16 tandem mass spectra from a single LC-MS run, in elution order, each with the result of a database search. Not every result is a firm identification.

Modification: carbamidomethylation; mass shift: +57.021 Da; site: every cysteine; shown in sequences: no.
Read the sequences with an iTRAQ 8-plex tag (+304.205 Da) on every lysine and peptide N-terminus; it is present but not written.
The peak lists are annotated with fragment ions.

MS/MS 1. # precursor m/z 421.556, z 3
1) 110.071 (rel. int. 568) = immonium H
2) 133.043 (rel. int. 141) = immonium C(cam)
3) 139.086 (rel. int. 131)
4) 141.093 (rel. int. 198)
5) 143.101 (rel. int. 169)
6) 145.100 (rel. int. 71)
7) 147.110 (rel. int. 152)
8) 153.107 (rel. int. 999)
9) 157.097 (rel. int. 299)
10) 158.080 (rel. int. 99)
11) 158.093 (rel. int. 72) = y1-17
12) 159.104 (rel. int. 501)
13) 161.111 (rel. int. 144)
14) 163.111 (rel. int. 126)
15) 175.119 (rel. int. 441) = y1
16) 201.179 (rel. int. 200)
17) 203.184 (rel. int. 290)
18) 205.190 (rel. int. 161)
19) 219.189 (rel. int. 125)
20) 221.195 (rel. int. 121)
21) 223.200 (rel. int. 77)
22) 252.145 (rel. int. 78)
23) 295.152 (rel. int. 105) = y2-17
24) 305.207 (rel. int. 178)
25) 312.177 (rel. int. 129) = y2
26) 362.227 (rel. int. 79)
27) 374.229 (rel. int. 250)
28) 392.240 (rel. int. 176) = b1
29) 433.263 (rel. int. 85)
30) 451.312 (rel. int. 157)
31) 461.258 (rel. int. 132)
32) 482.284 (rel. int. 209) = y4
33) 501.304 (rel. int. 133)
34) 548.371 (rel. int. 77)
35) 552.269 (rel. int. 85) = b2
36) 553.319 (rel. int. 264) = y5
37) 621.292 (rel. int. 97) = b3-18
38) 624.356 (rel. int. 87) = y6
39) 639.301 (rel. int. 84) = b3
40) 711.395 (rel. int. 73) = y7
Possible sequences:
1. SCSAAGLHR (99%)
Intensity explained: 33% | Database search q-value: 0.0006 | Order not shown by the fragments: G6-L7

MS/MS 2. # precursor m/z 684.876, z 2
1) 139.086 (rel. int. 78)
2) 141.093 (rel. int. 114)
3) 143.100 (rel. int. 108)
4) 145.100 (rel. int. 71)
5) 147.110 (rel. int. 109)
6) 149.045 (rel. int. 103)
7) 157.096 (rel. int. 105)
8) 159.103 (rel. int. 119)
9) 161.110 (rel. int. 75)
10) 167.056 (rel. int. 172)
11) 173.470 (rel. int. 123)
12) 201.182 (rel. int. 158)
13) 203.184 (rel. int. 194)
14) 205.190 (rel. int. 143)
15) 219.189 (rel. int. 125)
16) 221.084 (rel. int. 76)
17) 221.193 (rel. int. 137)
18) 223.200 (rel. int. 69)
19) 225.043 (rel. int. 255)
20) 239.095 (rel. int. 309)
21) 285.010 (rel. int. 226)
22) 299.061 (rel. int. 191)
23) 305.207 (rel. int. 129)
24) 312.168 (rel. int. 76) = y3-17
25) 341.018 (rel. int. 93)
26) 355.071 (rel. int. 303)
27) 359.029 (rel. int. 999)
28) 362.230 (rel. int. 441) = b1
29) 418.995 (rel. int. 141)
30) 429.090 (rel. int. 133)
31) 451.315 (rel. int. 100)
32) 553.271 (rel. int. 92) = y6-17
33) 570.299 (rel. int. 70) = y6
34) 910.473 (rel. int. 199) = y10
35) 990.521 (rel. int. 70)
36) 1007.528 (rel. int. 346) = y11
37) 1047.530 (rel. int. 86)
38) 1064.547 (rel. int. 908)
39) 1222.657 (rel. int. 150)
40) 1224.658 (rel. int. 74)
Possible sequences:
1. GPP(ox)GAVGPSGPR (35%)
2. another sequence or form (65%)

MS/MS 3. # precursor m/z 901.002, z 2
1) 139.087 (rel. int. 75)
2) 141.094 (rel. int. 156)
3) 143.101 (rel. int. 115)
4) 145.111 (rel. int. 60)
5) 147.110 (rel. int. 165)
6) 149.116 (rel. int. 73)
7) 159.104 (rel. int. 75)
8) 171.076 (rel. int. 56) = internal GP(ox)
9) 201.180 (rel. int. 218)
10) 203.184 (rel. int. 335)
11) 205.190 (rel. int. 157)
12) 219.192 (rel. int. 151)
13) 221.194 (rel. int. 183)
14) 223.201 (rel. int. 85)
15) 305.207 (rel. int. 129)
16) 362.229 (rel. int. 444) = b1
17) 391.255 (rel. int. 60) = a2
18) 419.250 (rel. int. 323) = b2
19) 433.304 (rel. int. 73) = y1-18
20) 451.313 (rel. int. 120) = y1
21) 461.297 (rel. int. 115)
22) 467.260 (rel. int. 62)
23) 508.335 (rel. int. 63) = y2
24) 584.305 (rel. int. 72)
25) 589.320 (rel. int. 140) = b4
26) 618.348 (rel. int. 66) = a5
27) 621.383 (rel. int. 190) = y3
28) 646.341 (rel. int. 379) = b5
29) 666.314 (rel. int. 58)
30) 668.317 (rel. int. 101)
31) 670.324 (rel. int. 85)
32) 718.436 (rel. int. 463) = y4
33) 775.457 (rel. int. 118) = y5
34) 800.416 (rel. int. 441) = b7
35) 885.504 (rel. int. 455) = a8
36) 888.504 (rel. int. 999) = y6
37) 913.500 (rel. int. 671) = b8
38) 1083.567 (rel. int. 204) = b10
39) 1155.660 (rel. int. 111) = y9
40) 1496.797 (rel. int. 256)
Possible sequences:
1. GGP(ox)GGPGLP(ox)GPP(ox)GK (75%)
2. another sequence or form (25%)

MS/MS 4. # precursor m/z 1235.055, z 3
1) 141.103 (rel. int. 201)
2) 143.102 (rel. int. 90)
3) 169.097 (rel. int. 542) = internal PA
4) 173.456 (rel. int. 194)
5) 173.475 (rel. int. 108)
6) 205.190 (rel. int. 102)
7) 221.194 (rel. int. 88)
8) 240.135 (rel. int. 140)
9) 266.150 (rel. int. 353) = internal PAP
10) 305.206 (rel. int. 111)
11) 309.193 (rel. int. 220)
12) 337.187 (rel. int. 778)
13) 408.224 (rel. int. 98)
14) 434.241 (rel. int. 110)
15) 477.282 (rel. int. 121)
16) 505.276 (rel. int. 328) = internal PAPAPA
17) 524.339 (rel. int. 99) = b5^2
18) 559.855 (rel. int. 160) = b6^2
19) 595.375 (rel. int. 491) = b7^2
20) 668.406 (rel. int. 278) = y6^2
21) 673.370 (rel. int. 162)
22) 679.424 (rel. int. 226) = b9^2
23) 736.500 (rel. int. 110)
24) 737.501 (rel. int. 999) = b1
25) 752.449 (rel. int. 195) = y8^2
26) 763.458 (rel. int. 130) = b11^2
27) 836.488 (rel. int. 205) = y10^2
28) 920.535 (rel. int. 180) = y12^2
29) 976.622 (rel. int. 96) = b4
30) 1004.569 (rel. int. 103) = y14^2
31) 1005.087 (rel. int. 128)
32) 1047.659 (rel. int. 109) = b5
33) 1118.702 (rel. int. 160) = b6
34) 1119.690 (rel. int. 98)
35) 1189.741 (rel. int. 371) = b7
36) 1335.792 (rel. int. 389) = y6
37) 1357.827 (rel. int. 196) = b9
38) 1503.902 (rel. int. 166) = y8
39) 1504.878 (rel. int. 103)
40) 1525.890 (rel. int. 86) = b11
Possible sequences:
1. KPAAAAAPAPAPAPAPAPAPAPPKEEK as its M+2 isotope (90%)
Intensity explained: 66% | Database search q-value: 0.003 | Order not shown by the fragments: P2-A4, P8-A9, P10-A11, P12-A13, P14-A15, P16-A17, P18-A19, P20-A21, P22-K27

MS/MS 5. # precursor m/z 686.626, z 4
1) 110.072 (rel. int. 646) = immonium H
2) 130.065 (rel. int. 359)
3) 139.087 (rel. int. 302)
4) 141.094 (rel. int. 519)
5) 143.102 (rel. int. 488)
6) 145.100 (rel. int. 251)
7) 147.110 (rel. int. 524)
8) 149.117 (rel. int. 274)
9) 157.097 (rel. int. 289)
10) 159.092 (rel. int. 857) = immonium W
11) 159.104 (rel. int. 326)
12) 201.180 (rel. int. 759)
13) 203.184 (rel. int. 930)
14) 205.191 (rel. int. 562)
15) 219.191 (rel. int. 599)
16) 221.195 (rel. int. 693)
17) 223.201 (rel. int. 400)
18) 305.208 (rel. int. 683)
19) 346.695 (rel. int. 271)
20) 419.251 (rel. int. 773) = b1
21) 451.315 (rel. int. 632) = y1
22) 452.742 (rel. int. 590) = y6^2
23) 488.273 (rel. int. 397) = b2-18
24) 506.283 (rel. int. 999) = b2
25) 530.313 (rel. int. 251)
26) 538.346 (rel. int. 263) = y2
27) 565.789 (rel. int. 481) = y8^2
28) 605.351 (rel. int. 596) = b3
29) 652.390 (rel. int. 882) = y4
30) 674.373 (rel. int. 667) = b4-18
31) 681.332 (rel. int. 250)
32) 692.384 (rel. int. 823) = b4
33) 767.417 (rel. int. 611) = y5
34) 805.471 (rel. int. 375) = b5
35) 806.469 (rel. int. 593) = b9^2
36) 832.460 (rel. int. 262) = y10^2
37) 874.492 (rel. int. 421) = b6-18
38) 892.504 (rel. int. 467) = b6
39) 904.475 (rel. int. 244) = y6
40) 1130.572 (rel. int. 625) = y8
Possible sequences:
1. NSVSLSWTKPEHDGGSK as its M+2 isotope (99%)
Intensity explained: 58% | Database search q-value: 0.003 | Order not shown by the fragments: T8-K9, P10-E11

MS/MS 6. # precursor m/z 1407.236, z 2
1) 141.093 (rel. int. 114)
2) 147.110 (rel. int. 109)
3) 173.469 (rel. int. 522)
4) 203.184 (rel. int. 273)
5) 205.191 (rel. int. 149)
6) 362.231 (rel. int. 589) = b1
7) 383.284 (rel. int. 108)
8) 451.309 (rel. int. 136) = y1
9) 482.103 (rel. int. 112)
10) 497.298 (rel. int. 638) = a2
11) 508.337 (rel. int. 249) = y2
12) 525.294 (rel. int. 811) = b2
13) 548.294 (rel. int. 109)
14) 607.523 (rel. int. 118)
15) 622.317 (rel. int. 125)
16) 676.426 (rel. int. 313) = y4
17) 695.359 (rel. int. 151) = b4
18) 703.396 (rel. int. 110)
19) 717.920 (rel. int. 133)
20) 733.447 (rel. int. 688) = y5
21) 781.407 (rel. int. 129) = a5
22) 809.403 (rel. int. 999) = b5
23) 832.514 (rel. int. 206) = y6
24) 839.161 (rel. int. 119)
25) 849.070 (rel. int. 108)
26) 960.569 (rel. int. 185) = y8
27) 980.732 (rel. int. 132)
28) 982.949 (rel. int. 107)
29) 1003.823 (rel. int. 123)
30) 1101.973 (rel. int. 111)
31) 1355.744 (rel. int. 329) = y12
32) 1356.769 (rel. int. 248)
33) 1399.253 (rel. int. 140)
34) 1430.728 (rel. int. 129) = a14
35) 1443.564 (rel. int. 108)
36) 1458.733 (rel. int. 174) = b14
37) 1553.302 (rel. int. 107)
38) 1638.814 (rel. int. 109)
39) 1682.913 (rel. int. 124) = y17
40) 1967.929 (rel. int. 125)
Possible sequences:
1. GYP(ox)GNPGPAGAAGAP(ox)GPQGAVGPAGK (35%)
2. another sequence or form (65%)

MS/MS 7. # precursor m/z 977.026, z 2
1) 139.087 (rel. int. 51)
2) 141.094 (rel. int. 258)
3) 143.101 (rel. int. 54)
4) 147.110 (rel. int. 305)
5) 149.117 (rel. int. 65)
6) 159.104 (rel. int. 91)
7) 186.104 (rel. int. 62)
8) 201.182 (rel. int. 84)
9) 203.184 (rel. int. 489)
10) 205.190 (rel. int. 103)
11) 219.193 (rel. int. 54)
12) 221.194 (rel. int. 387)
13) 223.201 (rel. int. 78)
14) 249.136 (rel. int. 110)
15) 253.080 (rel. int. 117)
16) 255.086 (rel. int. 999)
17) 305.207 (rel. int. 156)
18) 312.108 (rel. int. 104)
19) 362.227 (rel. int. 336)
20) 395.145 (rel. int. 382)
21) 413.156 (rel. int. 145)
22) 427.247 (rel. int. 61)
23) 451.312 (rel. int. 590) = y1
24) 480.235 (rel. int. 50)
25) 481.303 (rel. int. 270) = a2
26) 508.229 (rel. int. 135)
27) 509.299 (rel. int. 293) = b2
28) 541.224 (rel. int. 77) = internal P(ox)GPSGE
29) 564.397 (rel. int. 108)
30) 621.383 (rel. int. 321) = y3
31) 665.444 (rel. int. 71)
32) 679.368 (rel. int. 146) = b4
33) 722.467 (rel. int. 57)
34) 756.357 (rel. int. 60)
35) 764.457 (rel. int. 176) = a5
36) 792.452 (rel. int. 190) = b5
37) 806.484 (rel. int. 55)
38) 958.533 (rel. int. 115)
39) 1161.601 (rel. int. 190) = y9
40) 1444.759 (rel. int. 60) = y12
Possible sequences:
1. GFP(ox)GLP(ox)GPSGEP(ox)GK (35%)
2. another sequence or form (65%)

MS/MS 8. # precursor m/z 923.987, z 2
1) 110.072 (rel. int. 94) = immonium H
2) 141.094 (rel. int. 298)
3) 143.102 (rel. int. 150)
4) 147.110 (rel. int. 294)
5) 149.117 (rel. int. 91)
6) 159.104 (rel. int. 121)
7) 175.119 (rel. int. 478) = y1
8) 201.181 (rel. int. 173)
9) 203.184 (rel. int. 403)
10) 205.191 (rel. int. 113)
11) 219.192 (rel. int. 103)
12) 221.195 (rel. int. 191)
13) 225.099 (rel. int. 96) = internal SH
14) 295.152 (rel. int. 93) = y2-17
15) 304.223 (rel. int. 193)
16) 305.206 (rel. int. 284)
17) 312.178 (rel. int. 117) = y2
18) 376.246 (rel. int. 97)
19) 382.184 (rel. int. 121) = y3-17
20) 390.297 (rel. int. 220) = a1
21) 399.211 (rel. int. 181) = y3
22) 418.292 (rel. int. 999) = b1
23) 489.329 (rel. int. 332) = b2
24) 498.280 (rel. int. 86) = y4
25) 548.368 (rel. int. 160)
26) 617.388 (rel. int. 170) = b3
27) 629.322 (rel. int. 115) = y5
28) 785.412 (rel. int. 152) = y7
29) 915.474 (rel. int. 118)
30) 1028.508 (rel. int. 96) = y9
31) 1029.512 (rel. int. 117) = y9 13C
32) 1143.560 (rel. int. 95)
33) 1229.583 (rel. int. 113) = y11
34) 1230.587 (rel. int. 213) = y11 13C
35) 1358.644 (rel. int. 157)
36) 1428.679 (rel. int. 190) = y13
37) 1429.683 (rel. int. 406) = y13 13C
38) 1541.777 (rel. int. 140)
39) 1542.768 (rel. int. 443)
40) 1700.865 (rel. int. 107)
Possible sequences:
1. LAQSNGWGVMVSHR as its M+1 isotope (99%)
Intensity explained: 54% | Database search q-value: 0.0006 | Order not shown by the fragments: S4-N5, G6-W7, G8-V9

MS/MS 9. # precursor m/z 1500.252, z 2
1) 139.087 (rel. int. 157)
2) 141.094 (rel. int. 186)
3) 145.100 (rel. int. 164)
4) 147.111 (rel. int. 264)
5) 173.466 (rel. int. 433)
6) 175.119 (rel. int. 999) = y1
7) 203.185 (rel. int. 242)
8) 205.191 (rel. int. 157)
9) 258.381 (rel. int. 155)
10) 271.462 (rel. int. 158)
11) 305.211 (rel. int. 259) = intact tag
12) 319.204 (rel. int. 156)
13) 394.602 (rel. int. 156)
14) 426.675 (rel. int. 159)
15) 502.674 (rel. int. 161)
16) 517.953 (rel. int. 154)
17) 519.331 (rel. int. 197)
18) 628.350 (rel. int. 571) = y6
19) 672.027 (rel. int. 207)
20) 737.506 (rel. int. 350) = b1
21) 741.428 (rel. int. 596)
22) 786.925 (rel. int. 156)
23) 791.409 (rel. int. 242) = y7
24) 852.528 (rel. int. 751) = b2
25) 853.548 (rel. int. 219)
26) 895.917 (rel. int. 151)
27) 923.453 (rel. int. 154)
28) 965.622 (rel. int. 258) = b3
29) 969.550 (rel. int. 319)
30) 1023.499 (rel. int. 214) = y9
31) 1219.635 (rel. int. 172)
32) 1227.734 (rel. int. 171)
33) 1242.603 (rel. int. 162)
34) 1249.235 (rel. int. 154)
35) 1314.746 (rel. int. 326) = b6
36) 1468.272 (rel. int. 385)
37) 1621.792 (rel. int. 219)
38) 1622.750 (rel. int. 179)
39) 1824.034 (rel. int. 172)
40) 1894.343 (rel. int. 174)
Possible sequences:
1. KDLYAN(deam)NVM(ox)SGGTTMYPGIADR (75%)
2. KDLYANNVM(ox)SGGTTMYPGIADR as its M+1 isotope (10%)
3. another sequence or form (15%)

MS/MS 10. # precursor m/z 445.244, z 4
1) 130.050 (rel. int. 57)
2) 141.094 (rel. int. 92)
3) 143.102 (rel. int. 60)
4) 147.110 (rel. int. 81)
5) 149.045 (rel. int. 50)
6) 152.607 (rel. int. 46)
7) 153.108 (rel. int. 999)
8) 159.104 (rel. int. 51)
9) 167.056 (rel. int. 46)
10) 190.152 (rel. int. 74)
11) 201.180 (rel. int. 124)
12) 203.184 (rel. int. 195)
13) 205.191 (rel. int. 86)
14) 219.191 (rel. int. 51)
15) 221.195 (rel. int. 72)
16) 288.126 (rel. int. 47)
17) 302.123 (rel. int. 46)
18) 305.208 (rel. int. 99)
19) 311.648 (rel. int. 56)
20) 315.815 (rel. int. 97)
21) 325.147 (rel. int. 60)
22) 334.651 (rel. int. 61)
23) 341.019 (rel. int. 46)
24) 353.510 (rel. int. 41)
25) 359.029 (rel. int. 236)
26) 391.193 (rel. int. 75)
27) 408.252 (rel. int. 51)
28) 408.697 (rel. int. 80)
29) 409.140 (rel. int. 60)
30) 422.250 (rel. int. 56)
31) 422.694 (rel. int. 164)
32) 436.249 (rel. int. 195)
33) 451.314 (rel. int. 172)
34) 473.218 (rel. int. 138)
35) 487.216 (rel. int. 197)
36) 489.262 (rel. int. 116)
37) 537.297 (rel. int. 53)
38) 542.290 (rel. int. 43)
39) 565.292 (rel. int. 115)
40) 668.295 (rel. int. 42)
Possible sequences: no confident match

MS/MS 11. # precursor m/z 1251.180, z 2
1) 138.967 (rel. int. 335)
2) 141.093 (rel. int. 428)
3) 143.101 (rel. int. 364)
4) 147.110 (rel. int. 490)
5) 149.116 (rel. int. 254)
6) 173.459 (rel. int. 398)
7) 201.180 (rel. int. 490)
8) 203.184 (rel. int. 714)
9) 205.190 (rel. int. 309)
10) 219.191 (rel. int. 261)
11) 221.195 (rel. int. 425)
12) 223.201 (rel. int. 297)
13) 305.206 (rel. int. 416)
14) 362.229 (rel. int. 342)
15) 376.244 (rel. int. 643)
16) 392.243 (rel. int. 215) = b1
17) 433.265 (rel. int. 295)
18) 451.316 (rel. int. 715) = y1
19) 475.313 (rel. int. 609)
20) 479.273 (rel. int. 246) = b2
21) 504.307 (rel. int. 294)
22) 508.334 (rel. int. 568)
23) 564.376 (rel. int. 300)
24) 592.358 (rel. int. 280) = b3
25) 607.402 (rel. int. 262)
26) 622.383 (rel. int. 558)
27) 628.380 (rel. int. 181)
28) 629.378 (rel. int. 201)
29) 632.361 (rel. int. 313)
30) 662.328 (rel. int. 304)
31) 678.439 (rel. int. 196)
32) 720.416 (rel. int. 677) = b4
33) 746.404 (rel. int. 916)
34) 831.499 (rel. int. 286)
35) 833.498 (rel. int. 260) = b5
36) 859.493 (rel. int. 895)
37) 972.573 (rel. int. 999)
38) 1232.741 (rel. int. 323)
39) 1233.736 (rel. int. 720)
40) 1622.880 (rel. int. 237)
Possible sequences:
1. SSIQITGALEDQM(ox)NQLK as its M+1 isotope (75%)
2. another sequence or form (25%)

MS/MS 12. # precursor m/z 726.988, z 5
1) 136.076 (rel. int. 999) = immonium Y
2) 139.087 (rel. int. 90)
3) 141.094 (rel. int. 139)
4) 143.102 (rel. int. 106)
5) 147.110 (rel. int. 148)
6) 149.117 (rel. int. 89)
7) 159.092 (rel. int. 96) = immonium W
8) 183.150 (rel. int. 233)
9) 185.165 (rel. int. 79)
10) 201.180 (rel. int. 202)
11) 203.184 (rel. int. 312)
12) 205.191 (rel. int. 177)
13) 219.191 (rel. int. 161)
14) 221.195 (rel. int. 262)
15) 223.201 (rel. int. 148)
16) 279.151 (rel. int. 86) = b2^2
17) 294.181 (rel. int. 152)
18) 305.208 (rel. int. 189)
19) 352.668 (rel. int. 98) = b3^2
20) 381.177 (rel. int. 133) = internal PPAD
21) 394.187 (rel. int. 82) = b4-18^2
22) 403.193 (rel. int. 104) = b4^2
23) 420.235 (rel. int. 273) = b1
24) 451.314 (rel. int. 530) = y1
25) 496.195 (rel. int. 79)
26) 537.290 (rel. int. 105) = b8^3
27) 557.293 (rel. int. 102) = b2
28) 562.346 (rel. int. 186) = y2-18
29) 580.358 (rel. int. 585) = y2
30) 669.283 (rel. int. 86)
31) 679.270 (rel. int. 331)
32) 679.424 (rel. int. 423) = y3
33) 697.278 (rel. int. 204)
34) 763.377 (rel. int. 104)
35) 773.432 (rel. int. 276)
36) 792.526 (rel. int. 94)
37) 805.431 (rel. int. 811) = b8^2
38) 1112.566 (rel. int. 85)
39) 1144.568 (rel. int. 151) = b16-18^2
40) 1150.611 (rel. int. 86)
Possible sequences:
1. DHM(ox)TVSWKPPADDGGSPITGYLVEK as its M+2 isotope (90%)
Intensity explained: 55% | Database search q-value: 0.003 | Order not shown by the fragments: V5-K8, P9-L22

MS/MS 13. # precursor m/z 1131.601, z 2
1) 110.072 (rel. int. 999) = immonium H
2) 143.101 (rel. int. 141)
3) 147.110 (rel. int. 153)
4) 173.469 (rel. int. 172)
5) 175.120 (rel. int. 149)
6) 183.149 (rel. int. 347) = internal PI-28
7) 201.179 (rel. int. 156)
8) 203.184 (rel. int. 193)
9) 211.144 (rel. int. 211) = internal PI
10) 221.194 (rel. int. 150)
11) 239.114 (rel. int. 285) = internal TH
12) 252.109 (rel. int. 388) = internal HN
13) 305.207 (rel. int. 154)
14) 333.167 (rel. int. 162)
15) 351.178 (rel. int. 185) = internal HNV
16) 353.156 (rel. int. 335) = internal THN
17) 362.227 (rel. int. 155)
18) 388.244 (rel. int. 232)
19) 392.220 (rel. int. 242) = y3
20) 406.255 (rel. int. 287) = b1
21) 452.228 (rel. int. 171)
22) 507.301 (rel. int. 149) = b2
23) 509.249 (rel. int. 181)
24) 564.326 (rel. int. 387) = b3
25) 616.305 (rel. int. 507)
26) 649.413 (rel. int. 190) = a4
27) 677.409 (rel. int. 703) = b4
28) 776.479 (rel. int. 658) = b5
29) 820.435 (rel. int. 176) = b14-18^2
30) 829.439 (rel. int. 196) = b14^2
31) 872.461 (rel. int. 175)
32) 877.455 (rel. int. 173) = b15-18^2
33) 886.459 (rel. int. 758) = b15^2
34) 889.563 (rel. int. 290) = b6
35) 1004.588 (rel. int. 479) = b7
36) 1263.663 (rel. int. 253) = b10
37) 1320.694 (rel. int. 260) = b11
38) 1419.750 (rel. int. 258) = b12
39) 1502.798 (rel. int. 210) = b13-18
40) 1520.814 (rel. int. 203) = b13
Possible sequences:
1. TTGIVLDSGDGVTHNVPIY (99%)
Intensity explained: 75% | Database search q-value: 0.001 | Order not shown by the fragments: S8-D10, P17-Y19

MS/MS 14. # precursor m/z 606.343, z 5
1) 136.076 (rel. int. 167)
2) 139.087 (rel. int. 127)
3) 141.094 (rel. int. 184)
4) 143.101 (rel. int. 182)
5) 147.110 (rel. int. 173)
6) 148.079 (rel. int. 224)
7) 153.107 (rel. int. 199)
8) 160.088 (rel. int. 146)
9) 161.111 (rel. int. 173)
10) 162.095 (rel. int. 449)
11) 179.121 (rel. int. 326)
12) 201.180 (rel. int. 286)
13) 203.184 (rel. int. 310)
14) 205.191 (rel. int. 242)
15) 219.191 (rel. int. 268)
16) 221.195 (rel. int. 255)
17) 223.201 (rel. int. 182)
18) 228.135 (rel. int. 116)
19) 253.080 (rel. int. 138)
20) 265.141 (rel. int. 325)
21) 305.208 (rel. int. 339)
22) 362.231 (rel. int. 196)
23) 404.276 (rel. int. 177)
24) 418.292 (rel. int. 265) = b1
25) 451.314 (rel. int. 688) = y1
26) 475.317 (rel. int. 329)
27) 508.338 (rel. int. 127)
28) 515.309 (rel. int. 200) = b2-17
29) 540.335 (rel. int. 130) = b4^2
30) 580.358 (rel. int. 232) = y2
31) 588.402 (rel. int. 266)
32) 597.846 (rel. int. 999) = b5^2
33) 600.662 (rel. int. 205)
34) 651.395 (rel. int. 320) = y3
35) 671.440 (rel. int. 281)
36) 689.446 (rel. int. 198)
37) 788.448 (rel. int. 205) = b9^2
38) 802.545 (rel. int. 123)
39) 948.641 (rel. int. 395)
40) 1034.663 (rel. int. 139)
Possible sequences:
1. LNKDDPIGNINLAM(ox)EIAEK as its M+1 isotope (85%)
2. another sequence or form (15%)
Intensity explained: 30% | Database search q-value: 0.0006 | Order not shown by the fragments: N2-D4, P6-N9, I10-I16

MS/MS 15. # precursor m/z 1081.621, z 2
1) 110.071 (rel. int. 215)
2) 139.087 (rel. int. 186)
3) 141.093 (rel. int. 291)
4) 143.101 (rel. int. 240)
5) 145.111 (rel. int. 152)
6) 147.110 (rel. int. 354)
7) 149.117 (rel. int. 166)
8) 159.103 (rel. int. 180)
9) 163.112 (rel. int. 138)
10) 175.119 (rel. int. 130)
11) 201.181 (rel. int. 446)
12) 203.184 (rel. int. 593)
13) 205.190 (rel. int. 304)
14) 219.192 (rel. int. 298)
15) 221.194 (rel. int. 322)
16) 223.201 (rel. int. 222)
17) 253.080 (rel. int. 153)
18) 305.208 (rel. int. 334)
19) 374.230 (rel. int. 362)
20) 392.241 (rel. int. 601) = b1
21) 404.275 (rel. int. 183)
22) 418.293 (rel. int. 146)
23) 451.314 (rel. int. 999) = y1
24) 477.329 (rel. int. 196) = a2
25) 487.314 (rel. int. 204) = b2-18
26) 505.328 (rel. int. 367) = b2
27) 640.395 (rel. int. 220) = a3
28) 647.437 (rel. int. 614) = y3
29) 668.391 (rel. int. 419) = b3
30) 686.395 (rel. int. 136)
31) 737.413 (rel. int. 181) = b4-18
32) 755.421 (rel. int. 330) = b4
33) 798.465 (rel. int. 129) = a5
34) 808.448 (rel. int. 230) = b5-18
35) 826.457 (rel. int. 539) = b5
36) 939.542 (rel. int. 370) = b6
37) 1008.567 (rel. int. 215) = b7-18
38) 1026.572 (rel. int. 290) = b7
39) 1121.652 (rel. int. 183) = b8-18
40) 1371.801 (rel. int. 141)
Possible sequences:
1. SLYSAISLFNNPVK as its M+1 isotope (85%)
2. SLYSAISLFNN(deam)PVK (10%)
Intensity explained: 52% | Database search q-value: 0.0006 | Order not shown by the fragments: L8-N11, P12-V13

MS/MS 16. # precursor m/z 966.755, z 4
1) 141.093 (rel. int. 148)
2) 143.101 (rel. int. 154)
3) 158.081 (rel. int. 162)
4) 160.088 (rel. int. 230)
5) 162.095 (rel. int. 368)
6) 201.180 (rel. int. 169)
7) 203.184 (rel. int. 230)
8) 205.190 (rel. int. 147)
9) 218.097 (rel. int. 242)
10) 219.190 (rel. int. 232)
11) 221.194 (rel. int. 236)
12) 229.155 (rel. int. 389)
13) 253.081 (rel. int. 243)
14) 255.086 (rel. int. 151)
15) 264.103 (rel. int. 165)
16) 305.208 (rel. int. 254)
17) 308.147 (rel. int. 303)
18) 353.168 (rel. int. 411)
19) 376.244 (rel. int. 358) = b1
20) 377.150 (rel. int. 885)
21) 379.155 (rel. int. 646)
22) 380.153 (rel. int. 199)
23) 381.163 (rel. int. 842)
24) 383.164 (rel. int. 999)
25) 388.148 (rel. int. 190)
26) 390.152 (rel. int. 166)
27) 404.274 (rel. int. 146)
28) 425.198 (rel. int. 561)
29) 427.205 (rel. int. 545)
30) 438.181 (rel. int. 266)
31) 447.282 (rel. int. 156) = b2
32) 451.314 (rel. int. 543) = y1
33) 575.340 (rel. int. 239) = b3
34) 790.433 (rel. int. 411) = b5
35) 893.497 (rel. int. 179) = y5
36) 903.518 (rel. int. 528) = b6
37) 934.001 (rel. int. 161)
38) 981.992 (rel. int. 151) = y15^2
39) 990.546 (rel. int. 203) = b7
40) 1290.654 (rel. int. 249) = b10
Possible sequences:
1. AAQSQLSQGDLVVAIDGVNTDTMTHLEAQNK as its M+1 isotope (90%)
Intensity explained: 23% | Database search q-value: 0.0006 | Order not shown by the fragments: S4-Q5, Q8-D10, L11-D16, G17-L26, E27-N30

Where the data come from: Sample organism: Sus scrofa domesticus. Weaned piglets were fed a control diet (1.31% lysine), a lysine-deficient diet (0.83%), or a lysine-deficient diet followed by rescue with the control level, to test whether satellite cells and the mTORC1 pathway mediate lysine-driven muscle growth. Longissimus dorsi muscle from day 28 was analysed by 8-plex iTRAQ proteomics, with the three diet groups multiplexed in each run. Recorded for this sample: run type: fraction series; strain: Duroc x Landrace x Large White crossbred; material: longissimus dorsi skeletal muscle; multiplexed diets: control (1.31% lysine), lysine deficiency (0.83% lysine), lysine rescue, pooled reference; fraction: 14. The digest was prepared with trypsin. Mass spectrometer Orbitrap Fusion, fragmentation HCD.